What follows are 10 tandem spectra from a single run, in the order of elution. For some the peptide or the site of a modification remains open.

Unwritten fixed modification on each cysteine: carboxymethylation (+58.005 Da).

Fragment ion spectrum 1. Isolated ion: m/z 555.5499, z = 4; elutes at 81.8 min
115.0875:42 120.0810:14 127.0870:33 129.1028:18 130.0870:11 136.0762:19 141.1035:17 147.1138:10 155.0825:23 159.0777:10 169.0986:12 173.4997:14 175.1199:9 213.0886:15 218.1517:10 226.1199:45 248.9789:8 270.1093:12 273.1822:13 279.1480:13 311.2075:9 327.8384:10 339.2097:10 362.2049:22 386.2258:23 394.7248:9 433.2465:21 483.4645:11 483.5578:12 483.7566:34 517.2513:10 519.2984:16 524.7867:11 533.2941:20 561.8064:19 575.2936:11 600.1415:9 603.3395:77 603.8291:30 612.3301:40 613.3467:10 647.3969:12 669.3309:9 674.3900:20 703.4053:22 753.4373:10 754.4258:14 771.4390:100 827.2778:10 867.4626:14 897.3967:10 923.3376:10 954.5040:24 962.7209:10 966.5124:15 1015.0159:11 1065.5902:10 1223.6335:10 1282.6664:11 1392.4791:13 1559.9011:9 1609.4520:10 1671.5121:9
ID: DKRPLSGPDVGTPQPAGLASGAK
Est. probability: 0.99
Intensity explained: 59% | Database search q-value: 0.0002 | Precursor neutral mass: 2218.170 Da
Marked peaks:
115.0875 42 ?
120.0810 14 ?
127.0870 33 GP-CO internal
129.1028 18 y1-H2O
130.0870 11 y1-NH3
136.0762 19 ?
141.1035 17 PA-CO internal
147.1138 10 y1
155.0825 23 GP internal
159.0777 10 GT internal
169.0986 12 PA internal
173.4997 14 ?
175.1199 9 ?
213.0886 15 PD internal
218.1517 10 y2
226.1199 45 b2-H2O
248.9789 8 ?
270.1093 12 GPD internal
273.1822 13 ?
279.1480 13 ?
311.2075 9 ?
327.8384 10 ?
339.2097 10 ?
362.2049 22 y4
386.2258 23 y9 2+
394.7248 9 ?
433.2465 21 y5
483.4645 11 ?
483.5578 12 ?
483.7566 34 b9 2+
517.2513 10 ?
519.2984 16 ?
524.7867 11 b10-NH3 2+
533.2941 20 b10 2+
561.8064 19 b11 2+
575.2936 11 ?
600.1415 9 ?
603.3395 77 y7
603.8291 30 ?
612.3301 40 b12 2+
613.3467 10 ?
647.3969 12 ?
669.3309 9 ?
674.3900 20 y8
703.4053 22 ?
753.4373 10 y9-H2O
754.4258 14 b7
771.4390 100 y9
827.2778 10 ?
867.4626 14 ?
897.3967 10 ?
923.3376 10 ?
954.5040 24 ?
962.7209 10 ?
966.5124 15 b9
1015.0159 11 ?
1065.5902 10 b10
1223.6335 10 b12
1282.6664 11 ?
1392.4791 13 ?
1559.9011 9 ?
1609.4520 10 ?
1671.5121 9 ?

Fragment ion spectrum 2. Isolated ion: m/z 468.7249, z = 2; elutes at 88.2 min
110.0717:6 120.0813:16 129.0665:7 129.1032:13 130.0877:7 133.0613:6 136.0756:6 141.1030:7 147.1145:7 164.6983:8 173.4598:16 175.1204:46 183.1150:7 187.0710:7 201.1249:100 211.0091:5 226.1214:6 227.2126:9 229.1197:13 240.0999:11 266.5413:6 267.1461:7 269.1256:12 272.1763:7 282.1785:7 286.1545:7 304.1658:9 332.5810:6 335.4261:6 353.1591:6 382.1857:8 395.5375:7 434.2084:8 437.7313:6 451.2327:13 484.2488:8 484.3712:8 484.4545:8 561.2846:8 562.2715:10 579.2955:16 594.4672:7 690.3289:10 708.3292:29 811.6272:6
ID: DLEQFER
Est. probability: 0.85
Intensity explained: 54% | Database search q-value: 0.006 | Precursor neutral mass: 935.435 Da
Marked peaks:
110.0717 6 ?
120.0813 16 Imm-F
129.0665 7 ?
129.1032 13 ?
130.0877 7 ?
133.0613 6 ?
136.0756 6 ?
141.1030 7 ?
147.1145 7 ?
164.6983 8 ?
173.4598 16 ?
175.1204 46 y1
183.1150 7 ?
187.0710 7 ?
201.1249 100 a2
211.0091 5 ?
226.1214 6 ?
227.2126 9 ?
229.1197 13 b2
240.0999 11 ?
266.5413 6 ?
267.1461 7 ?
269.1256 12 ?
272.1763 7 ?
282.1785 7 ?
286.1545 7 y2-H2O
304.1658 9 y2
332.5810 6 ?
335.4261 6 ?
353.1591 6 ?
382.1857 8 ?
395.5375 7 ?
434.2084 8 y3-NH3
437.7313 6 ?
451.2327 13 y3
484.2488 8 ?
484.3712 8 ?
484.4545 8 ?
561.2846 8 y4-H2O
562.2715 10 y4-NH3
579.2955 16 y4
594.4672 7 ?
690.3289 10 y5-H2O
708.3292 29 y5
811.6272 6 ?

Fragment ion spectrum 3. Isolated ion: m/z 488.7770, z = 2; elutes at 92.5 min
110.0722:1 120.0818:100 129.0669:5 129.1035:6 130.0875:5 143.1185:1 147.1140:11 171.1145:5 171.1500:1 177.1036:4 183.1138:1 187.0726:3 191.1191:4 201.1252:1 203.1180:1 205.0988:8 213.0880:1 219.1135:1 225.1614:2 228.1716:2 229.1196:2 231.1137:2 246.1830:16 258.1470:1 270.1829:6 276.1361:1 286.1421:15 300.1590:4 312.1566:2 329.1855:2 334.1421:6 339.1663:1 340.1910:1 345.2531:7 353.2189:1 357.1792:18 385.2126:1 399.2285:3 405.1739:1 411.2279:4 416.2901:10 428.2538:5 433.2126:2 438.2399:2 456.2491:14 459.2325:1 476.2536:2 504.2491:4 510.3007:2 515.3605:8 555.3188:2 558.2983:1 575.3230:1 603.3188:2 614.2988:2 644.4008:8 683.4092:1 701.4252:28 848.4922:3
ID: GAFGEVAVVK
Est. probability: 0.99
Intensity explained: 83% | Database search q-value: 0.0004 | Precursor neutral mass: 975.539 Da
Marked peaks:
110.0722 1 ?
120.0818 100 Imm-F
129.0669 5 b2
129.1035 6 y1-H2O
130.0875 5 y1-NH3
143.1185 1 VA-CO internal
147.1140 11 y1
171.1145 5 VA internal
171.1500 1 ?
177.1036 4 FG-CO internal
183.1138 1 ?
187.0726 3 GE internal
191.1191 4 AF-CO internal
201.1252 1 EV-CO internal
203.1180 1 ?
205.0988 8 FG internal
213.0880 1 ?
219.1135 1 AF internal
225.1614 2 ?
228.1716 2 y2-H2O
229.1196 2 EV internal
231.1137 2 ?
246.1830 16 y2
258.1470 1 ?
270.1829 6 VAV internal
276.1361 1 b3
286.1421 15 GEV internal
300.1590 4 EVA internal
312.1566 2 ?
329.1855 2 ?
334.1421 6 FGE internal
339.1663 1 ?
340.1910 1 ?
345.2531 7 y3
353.2189 1 ?
357.1792 18 GEVA internal
385.2126 1 ?
399.2285 3 EVAV internal
405.1739 1 ?
411.2279 4 ?
416.2901 10 y4
428.2538 5 ?
433.2126 2 FGEV internal
438.2399 2 ?
456.2491 14 ?
459.2325 1 ?
476.2536 2 ?
504.2491 4 ?
510.3007 2 ?
515.3605 8 y5
555.3188 2 ?
558.2983 1 ?
575.3230 1 ?
603.3188 2 ?
614.2988 2 b7-H2O
644.4008 8 y6
683.4092 1 y7-H2O
701.4252 28 y7
848.4922 3 y8

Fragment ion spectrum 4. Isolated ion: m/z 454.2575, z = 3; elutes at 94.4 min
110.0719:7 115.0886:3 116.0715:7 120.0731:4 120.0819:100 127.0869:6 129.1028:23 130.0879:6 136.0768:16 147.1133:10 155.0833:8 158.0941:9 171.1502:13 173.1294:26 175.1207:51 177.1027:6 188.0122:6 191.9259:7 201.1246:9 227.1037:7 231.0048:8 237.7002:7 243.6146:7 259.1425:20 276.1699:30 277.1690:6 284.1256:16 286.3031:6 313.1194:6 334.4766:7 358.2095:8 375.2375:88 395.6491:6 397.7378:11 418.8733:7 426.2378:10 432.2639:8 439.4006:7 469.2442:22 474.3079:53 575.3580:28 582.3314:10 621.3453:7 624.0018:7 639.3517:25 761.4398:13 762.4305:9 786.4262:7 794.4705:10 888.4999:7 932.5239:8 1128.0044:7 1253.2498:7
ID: KGPEGLGFTVVTR
Est. probability: 0.99
Intensity explained: 70% | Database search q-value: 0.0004 | Precursor neutral mass: 1359.751 Da
Marked peaks:
110.0719 7 ?
115.0886 3 ?
116.0715 7 ?
120.0731 4 ?
120.0819 100 Imm-F
127.0869 6 GP-CO internal
129.1028 23 ?
130.0879 6 ?
136.0768 16 ?
147.1133 10 ?
155.0833 8 GP internal
158.0941 9 y1-NH3
171.1502 13 ?
173.1294 26 TV-CO internal
175.1207 51 y1
177.1027 6 ?
188.0122 6 ?
191.9259 7 ?
201.1246 9 TV internal
227.1037 7 PE internal
231.0048 8 ?
237.7002 7 ?
243.6146 7 ?
259.1425 20 y2-NH3
276.1699 30 y2
277.1690 6 ?
284.1256 16 GPE internal
286.3031 6 ?
313.1194 6 ?
334.4766 7 ?
358.2095 8 y3-NH3
375.2375 88 y3
395.6491 6 ?
397.7378 11 ?
418.8733 7 ?
426.2378 10 ?
432.2639 8 ?
439.4006 7 ?
469.2442 22 b5
474.3079 53 y4
575.3580 28 y5
582.3314 10 b6
621.3453 7 b7-H2O
624.0018 7 ?
639.3517 25 b7
761.4398 13 y7-H2O
762.4305 9 y7-NH3
786.4262 7 b8
794.4705 10 ?
888.4999 7 ?
932.5239 8 y9-NH3
1128.0044 7 ?
1253.2498 7 ?

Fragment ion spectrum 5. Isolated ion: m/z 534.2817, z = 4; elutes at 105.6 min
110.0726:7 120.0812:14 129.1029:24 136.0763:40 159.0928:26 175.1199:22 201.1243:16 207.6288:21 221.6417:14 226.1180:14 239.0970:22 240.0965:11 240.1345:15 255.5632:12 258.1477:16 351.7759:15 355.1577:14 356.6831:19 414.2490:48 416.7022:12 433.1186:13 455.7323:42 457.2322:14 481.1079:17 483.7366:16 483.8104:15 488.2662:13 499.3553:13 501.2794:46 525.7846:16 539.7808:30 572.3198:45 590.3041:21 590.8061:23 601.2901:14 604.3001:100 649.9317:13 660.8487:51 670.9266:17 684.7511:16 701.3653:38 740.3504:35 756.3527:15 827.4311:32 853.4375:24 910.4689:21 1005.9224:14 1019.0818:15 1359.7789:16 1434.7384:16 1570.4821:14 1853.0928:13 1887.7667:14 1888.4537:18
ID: REPYGHLGPAELLEASPAAR
Est. probability: 0.99
Intensity explained: 50% | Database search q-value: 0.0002 | Precursor neutral mass: 2133.098 Da
Marked peaks:
110.0726 7 Imm-H
120.0812 14 ?
129.1029 24 ?
136.0763 40 Imm-Y
159.0928 26 ?
175.1199 22 y1
201.1243 16 ?
207.6288 21 y4 2+
221.6417 14 ?
226.1180 14 GPA internal
239.0970 22 ?
240.0965 11 ?
240.1345 15 PAA internal
255.5632 12 ?
258.1477 16 ?
351.7759 15 ?
355.1577 14 ?
356.6831 19 ?
414.2490 48 y4
416.7022 12 ?
433.1186 13 ?
455.7323 42 b8 2+
457.2322 14 ?
481.1079 17 ?
483.7366 16 ?
483.8104 15 ?
488.2662 13 ?
499.3553 13 ?
501.2794 46 y5
525.7846 16 ?
539.7808 30 b10 2+
572.3198 45 y6
590.3041 21 ?
590.8061 23 ?
601.2901 14 ?
604.3001 100 b11 2+
649.9317 13 ?
660.8487 51 b12 2+
670.9266 17 ?
684.7511 16 ?
701.3653 38 y7
740.3504 35 b6
756.3527 15 ?
827.4311 32 ?
853.4375 24 b7
910.4689 21 b8
1005.9224 14 ?
1019.0818 15 ?
1359.7789 16 ?
1434.7384 16 ?
1570.4821 14 ?
1853.0928 13 ?
1887.7667 14 ?
1888.4537 18 ?

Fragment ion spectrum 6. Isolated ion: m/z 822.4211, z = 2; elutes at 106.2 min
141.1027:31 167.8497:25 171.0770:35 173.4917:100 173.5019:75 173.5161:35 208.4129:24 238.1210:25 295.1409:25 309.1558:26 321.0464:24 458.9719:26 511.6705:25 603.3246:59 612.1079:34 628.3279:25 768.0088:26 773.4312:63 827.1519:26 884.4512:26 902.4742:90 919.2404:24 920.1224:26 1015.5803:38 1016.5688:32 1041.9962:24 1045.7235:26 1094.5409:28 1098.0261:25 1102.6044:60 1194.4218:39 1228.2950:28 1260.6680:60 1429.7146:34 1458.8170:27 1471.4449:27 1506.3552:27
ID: NTPASASLEGLAQTAGR
Est. probability: 0.90
Intensity explained: 22% | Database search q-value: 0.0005 | Precursor neutral mass: 1642.828 Da
Marked peaks:
141.1027 31 ?
167.8497 25 ?
171.0770 35 ?
173.4917 100 ?
173.5019 75 ?
173.5161 35 ?
208.4129 24 ?
238.1210 25 ?
295.1409 25 b3-H2O
309.1558 26 ?
321.0464 24 ?
458.9719 26 ?
511.6705 25 ?
603.3246 59 y6
612.1079 34 ?
628.3279 25 ?
768.0088 26 ?
773.4312 63 y8
827.1519 26 ?
884.4512 26 ?
902.4742 90 y9
919.2404 24 ?
920.1224 26 ?
1015.5803 38 ?
1016.5688 32 ?
1041.9962 24 ?
1045.7235 26 ?
1094.5409 28 ?
1098.0261 25 ?
1102.6044 60 ?
1194.4218 39 ?
1228.2950 28 ?
1260.6680 60 y13
1429.7146 34 ?
1458.8170 27 ?
1471.4449 27 ?
1506.3552 27 ?

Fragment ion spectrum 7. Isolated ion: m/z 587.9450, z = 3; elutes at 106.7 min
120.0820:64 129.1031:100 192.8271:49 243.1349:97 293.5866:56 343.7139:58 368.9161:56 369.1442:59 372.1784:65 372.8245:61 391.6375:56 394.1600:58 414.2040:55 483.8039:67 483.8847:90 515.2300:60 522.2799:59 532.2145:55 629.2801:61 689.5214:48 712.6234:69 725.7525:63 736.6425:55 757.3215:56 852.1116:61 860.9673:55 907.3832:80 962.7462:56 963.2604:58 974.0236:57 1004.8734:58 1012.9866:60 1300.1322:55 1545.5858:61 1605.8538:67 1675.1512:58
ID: LEEEQIILEDQNCK
Est. probability: 0.90
Intensity explained: 20% | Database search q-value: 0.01 | Precursor neutral mass: 1760.813 Da
Marked peaks:
120.0820 64 ?
129.1031 100 y1-H2O
192.8271 49 ?
243.1349 97 b2
293.5866 56 ?
343.7139 58 ?
368.9161 56 ?
369.1442 59 ?
372.1784 65 b3
372.8245 61 ?
391.6375 56 ?
394.1600 58 ?
414.2040 55 ?
483.8039 67 ?
483.8847 90 ?
515.2300 60 ?
522.2799 59 ?
532.2145 55 y4-H2O
629.2801 61 b5
689.5214 48 ?
712.6234 69 ?
725.7525 63 ?
736.6425 55 ?
757.3215 56 ?
852.1116 61 ?
860.9673 55 ?
907.3832 80 y7
962.7462 56 ?
963.2604 58 ?
974.0236 57 ?
1004.8734 58 ?
1012.9866 60 ?
1300.1322 55 ?
1545.5858 61 ?
1605.8538 67 ?
1675.1512 58 ?

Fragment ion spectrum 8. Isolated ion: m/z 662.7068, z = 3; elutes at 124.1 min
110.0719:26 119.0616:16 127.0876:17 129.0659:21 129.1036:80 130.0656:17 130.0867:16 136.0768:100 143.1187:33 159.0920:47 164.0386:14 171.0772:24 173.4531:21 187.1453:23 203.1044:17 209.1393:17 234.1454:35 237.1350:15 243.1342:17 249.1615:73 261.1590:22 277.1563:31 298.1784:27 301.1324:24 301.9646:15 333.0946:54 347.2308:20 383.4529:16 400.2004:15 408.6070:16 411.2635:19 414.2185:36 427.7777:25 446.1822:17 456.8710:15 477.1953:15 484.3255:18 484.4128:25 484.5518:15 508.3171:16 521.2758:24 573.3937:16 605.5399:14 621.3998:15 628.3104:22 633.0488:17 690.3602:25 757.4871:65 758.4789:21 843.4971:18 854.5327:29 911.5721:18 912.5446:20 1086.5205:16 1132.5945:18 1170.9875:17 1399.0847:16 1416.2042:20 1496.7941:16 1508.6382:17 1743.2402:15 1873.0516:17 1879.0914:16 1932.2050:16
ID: LYIYHVTGQGPPSLLLSK
Est. probability: 0.99
Intensity explained: 46% | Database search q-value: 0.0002 | Precursor neutral mass: 1985.099 Da
Marked peaks:
110.0719 26 Imm-H
119.0616 16 ?
127.0876 17 ?
129.0659 21 ?
129.1036 80 y1-H2O
130.0656 17 ?
130.0867 16 y1-NH3
136.0768 100 Imm-Y
143.1187 33 ?
159.0920 47 ?
164.0386 14 ?
171.0772 24 ?
173.4531 21 ?
187.1453 23 ?
203.1044 17 ?
209.1393 17 ?
234.1454 35 y2
237.1350 15 ?
243.1342 17 ?
249.1615 73 a2
261.1590 22 ?
277.1563 31 b2
298.1784 27 PSL internal
301.1324 24 ?
301.9646 15 ?
333.0946 54 ?
347.2308 20 y3
383.4529 16 ?
400.2004 15 YHV internal
408.6070 16 ?
411.2635 19 PSLL internal
414.2185 36 IYH internal
427.7777 25 y8 2+
446.1822 17 ?
456.8710 15 ?
477.1953 15 ?
484.3255 18 ?
484.4128 25 ?
484.5518 15 ?
508.3171 16 PPSLL internal
521.2758 24 ?
573.3937 16 y5
605.5399 14 ?
621.3998 15 PPSLLL internal
628.3104 22 ?
633.0488 17 ?
690.3602 25 b5
757.4871 65 y7
758.4789 21 ?
843.4971 18 ?
854.5327 29 y8
911.5721 18 y9
912.5446 20 ?
1086.5205 16 ?
1132.5945 18 b10
1170.9875 17 ?
1399.0847 16 ?
1416.2042 20 ?
1496.7941 16 ?
1508.6382 17 ?
1743.2402 15 ?
1873.0516 17 y17
1879.0914 16 ?
1932.2050 16 ?

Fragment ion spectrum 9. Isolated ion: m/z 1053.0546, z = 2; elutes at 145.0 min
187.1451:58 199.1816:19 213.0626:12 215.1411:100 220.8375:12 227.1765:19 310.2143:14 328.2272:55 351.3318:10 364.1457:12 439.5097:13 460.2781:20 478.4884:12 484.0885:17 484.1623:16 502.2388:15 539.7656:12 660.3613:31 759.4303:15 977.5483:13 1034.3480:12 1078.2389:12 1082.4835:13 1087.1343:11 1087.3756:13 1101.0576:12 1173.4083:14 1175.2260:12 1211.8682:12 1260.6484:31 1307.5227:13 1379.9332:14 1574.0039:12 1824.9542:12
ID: TILLSTTDPADFAVAEALEK
Est. probability: 0.90
Intensity explained: 56% | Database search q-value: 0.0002 | Precursor neutral mass: 2104.095 Da
Marked peaks:
187.1451 58 a2
199.1816 19 IL-CO internal
213.0626 12 ?
215.1411 100 b2
220.8375 12 ?
227.1765 19 IL internal
310.2143 14 b3-H2O
328.2272 55 b3
351.3318 10 ?
364.1457 12 ?
439.5097 13 ?
460.2781 20 y4
478.4884 12 ?
484.0885 17 ?
484.1623 16 ?
502.2388 15 ?
539.7656 12 ?
660.3613 31 y6
759.4303 15 y7
977.5483 13 y9
1034.3480 12 ?
1078.2389 12 ?
1082.4835 13 ?
1087.1343 11 ?
1087.3756 13 ?
1101.0576 12 ?
1173.4083 14 ?
1175.2260 12 ?
1211.8682 12 ?
1260.6484 31 y12
1307.5227 13 ?
1379.9332 14 ?
1574.0039 12 ?
1824.9542 12 ?

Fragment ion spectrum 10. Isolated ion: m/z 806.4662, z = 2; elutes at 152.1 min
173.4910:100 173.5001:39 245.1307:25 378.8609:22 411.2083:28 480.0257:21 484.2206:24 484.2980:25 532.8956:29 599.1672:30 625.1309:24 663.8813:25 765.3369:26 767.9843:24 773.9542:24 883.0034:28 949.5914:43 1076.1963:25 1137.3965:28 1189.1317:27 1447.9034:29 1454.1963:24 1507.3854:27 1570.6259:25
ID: none found
Precursor neutral mass: 1610.918 Da

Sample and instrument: Source species: Homo sapiens. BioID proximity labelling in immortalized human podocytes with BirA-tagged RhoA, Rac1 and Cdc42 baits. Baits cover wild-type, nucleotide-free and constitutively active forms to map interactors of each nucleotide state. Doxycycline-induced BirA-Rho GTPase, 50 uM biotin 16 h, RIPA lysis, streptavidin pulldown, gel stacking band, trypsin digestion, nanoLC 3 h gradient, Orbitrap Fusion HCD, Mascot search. Recorded for this sample: material: immortalized podocytes, streptavidin pulldown; treatment: BioID bait Cdc42; genotype: nucleotide-free mutant. Protein cleavage by trypsin. The spectra were recorded on Orbitrap Fusion.